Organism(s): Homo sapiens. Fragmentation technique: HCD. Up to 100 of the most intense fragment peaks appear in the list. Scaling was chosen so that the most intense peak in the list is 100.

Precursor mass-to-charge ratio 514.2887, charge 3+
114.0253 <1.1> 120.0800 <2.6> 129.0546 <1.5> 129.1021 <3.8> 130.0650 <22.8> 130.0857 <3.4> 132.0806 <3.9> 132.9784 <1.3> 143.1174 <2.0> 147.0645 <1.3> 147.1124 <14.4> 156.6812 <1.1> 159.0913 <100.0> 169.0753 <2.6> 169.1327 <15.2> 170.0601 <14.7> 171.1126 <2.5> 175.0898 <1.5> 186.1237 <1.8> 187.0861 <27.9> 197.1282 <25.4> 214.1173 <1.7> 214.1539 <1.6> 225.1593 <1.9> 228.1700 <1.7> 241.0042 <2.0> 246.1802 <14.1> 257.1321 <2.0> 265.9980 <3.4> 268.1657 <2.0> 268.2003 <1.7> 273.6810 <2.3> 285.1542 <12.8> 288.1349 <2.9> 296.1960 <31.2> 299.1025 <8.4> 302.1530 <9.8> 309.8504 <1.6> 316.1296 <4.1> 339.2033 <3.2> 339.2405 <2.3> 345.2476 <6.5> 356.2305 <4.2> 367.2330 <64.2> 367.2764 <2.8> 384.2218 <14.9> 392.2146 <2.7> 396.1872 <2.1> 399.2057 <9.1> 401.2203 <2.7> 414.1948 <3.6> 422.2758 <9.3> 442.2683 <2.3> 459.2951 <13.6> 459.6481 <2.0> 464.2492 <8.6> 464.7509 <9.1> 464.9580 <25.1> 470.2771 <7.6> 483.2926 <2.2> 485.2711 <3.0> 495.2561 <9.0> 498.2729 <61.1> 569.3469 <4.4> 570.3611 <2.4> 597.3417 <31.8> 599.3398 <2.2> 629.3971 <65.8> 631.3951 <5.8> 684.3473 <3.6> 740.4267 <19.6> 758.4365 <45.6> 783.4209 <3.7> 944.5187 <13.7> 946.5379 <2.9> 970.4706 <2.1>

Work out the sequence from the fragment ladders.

Precursor neutral mass is 1539.844 Da (m/z 514.2887, charge state 3+).

The y ions, taken from the C-terminus, build up from water plus a proton (19.018):
y1 147.1124: +128.0946 = K
y2 246.1802: +99.0678 = V
y3 345.2476: +99.0674 = V
y4 459.2951: +114.0475 = N
y6 629.3971: +170.1020 = a mass that would fit A + V, or G + L/I
y7 758.4365: +129.0394 = E
y8 944.5187: +186.0822 = W
The whole peptide (MH+) lies 596.33 above the last y ion, matching a gap that this step does not resolve

b series, N-terminal residue first, counted from a proton (1.007):
b2 197.1282: +196.1209 = a mass that would fit P + V
b3 296.1960: +99.0678 = V
b4 367.2330: +71.0370 = A
b5 498.2729: +131.0399 = M
b6 597.3417: +99.0688 = V
b7 783.4209: +186.0792 = W

That gives <gap 196.1209>VAMVWE<gap 170.1020>NVVK; these steps do not settle the rest.

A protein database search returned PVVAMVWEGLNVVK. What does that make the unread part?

The gap of 196.1209 is PV, calculated 196.121.
The gap of 170.1020 is GL, calculated 170.106.
The whole peptide comes to 1539.848 Da, against 1539.844 measured.

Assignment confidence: 99%
Explained peaks: [(147.1124, "y1"), (246.1802, "y2"), (345.2476, "y3"), (459.2951, "y4"), (629.3971, "y6"), (758.4365, "y7"), (944.5187, "y8"), (197.1282, "b2"), (296.1960, "b3"), (367.2330, "b4"), (498.2729, "b5"), (597.3417, "b6"), (783.4209, "b7"), (129.1021, "y1-18"), (130.0857, "y1-17"), (228.1700, "y2-18"), (442.2683, "y4-17"), (740.4267, "y7-18"), (464.2492, "y8-17^2"), (169.1327, "a2"), (268.2003, "a3"), (339.2405, "a4"), (470.2771, "a5"), (569.3469, "a6"), (143.1174, "internal VA-28"), (171.1126, "internal VA"), (186.1237, "internal NV-28"), (214.1173, "internal NV"), (285.1542, "internal GLN"), (288.1349, "internal WE-28"), (302.1530, "internal VAM"), (316.1296, "internal WE"), (384.2218, "internal GLNV"), (401.2203, "internal VVAM"), (414.1948, "internal EGLN"), (159.0913, "Imm-W"), (464.7509, "y8-17^2 13C")]